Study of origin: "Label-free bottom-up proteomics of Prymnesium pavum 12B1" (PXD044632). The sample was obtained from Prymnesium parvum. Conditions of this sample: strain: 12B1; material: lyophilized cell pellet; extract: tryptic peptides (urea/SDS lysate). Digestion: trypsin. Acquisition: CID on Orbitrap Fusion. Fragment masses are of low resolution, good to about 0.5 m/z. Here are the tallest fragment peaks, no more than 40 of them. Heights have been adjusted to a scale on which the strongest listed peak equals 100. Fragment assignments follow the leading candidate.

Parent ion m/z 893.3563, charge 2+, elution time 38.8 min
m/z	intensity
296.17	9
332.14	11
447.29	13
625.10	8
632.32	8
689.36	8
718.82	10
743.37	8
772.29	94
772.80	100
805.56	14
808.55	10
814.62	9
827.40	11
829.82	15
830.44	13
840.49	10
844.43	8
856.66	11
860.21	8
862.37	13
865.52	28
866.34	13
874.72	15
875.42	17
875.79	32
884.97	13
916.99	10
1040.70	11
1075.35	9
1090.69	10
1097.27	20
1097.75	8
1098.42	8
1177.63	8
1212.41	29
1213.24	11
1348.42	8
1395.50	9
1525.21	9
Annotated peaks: 772.80 y13^2 | 1212.41 y10 | 1097.27 y9 | 1213.24 y10 iso1 | 1395.50 b12 | 860.21 b8 | 689.36 b6
Ranking:
#1 LEPYAN(deam)GNC(cam)NTC(cam)SER: good, 90%
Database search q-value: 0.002
From protein: DUF305 domain-containing protein (AB1Y20_011881, A0AB34IHS1)
Precursor neutral mass: 1784.698 Da